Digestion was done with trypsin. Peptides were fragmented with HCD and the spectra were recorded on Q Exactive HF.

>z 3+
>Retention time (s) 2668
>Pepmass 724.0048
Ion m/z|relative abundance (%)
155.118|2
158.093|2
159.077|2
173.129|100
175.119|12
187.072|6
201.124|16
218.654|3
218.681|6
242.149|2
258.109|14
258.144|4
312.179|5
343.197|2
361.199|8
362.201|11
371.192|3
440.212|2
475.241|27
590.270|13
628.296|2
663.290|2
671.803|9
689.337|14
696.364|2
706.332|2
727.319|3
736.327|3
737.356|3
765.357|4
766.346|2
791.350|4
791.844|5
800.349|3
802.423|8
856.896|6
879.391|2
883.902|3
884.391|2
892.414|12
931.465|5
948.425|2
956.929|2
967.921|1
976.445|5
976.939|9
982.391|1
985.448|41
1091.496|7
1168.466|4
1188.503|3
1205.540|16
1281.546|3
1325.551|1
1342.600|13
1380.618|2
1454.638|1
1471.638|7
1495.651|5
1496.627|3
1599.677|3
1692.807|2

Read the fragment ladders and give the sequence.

Since the precursor at m/z 724.0048 has charge 3+, its neutral mass is 2168.993 Da.

We read the y series from the C-terminus, starting from water plus a proton (19.018):
y1 175.119: +156.101 = R
y2 312.179: +137.060 = H
y3 475.241: +163.062 = Y
y4 590.270: +115.029 = D
y5 689.337: +99.067 = V
y6 802.423: +113.086 = L/I
y7 931.465: +129.042 = E
y8 1091.496: +160.031 = C(+57.02)
y9 1205.540: +114.044 = N
y10 1342.600: +137.060 = H
y11 1471.638: +129.038 = E
Gap from the last y ion to MH+: 698.36 = a stretch that the mass alone does not identify

b series, reading in from the N-terminus, initial value a proton (1.007):
b2 201.124: +200.117 = a gap consistent with L/I + S, or T + V
b3 258.144: +57.020 = G

The complement of y 1471.638 lies 441.23 from b 258.144: a stretch that the mass alone does not identify

The steps fix (200.117 Da)G(441.23 Da)EHNC[Carbamidomethyl]ELVDYHR, where a mass stands for residues that they leave open. L stands for leucine or isoleucine, which have the same mass.

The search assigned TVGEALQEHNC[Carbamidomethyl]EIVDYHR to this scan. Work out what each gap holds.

- TV: calculated 200.116, observed 200.117
- EALQ: calculated 441.222, observed 441.23
Peptide mass: 2168.991 Da (calculated).

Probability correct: 0.99
Assigned peaks: 173.129: a2, 985.448: y16²⁺, 475.241: y3, 1205.540: y9, 201.124: b2, 689.337: y5, 258.109: int(QE), 1342.600: y10, 590.270: y4, 175.119: y1, 892.414: y14²⁺, 671.803: y10²⁺, 976.939: y16-NH3²⁺, 802.423: y6, 1091.496: y8, 1471.638: y11, 856.896: y13²⁺, 187.072: int(GE), 791.844: y12-NH3²⁺, 976.445: y16-H2O²⁺, 931.465: y7, 312.179: y2, 791.350: y12-H2O²⁺, 258.144: b3, 736.327: y11²⁺, 371.192: int(LQE), 800.349: y12²⁺, 727.319: y11-H2O²⁺, 1188.503: y9-NH3, 883.902: y14-NH3²⁺, 956.929: y15²⁺, 159.077: int(GE-CO), 242.149: int(LQ), 440.212: b5-H2O, 663.290: y10-NH3²⁺, 158.093: y1-NH3